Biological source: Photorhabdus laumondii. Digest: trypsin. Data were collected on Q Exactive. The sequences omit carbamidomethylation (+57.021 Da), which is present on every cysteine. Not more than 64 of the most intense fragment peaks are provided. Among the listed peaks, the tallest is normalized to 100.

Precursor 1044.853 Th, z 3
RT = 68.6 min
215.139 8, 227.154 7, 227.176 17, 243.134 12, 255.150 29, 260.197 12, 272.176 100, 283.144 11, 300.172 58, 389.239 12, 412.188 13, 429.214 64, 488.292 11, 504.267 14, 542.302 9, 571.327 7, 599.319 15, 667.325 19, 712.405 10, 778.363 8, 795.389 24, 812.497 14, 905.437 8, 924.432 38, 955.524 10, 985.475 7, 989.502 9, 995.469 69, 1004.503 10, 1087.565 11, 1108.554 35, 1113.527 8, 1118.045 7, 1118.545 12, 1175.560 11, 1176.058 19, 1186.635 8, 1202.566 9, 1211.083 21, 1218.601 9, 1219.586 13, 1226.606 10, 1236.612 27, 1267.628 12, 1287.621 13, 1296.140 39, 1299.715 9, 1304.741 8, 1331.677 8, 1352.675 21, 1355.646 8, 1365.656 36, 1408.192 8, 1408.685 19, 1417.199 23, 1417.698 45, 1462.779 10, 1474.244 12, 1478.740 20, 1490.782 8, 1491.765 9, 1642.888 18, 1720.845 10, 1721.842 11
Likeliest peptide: WLELGLADEEKQNQLEQLAEQYDELK (prob. 99%)
Explained intensity: 77%
Bonds covered: 19 of 25
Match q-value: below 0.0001
Organism: Photorhabdus laumondii
Peaks accounted for: 260.197 [y(2)], 389.239 [y(3)], 504.267 [y(4)], 667.325 [y(5)], 795.389 [y(6)], 924.432 [y(7)], 995.469 [y(8)], 1108.554 [y(9)], 1236.612 [y(10)], 1365.656 [y(11)], 1478.740 [y(12)], 1720.845 [y(14)], 1118.045 [y(18)++], 1175.560 [y(19)++], 1211.083 [y(20)++], 1267.628 [y(21)++], 1296.140 [y(22)++], 1352.675 [y(23)++], 1417.199 [y(24)++], 300.172 [b(2)], 429.214 [b(3)], 542.302 [b(4)], 599.319 [b(5)], 712.405 [b(6)], 778.363 [y(6)-NH3], 1218.601 [y(10)-H2O], 1219.586 [y(10)-NH3], 1202.566 [y(20)-NH3++], 1287.621 [y(22)-NH3++], 1408.192 [y(24)-H2O++], 1408.685 [y(24)-NH3++], 272.176 [a(2)], 571.327 [a(5)], 215.139 [internal-LE-CO], 243.134 [internal-LE], 1118.545 [y(18)++ isotope], 1176.058 [y(19)++ isotope], 1417.698 [y(24)++ isotope], 1721.842 [y(14) isotope]